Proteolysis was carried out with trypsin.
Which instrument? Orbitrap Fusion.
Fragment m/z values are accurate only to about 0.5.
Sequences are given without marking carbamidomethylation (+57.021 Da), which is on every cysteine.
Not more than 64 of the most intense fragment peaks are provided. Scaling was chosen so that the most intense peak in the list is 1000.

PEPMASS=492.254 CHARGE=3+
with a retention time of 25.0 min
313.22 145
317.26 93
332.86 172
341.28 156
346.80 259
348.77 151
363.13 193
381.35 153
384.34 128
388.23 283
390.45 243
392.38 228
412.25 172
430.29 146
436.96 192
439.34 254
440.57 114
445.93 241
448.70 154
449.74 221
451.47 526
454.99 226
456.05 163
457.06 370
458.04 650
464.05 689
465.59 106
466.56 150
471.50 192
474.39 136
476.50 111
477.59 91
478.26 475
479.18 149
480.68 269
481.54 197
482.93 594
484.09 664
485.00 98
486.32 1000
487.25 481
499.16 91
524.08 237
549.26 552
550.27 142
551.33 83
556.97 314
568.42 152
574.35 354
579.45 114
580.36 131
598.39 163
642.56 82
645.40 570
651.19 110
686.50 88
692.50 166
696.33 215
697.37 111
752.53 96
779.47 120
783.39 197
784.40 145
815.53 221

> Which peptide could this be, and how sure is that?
{"KHDVVLSFADGMR": "99%"}

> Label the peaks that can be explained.
m/z 346.80: b6^2
m/z 348.77: y6^2
m/z 363.13: y3
m/z 381.35: b3 or b7-H2O^2
m/z 390.45: b7^2
m/z 392.38: y7^2
m/z 448.70: y8^2
m/z 464.05: b8^2
m/z 478.26: y4
m/z 479.18: y4 13C
m/z 486.32: p-H2O^3
m/z 549.26: y5
m/z 550.27: y5 13C
m/z 556.97: b10^2
m/z 579.45: b5
m/z 692.50: b6
m/z 696.33: y6
m/z 697.37: y6 13C
m/z 779.47: b7
m/z 783.39: y7

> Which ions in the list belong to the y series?
y3, y4, y5, y6, y7 and y8.

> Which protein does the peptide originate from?
Phosphomethylpyrimidine synthase (B2M23_05590, A0AAC9QT29), residues 216 to 228 (shared; other genes: 2).

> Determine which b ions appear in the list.
b5, b6, b7, b8 and b10.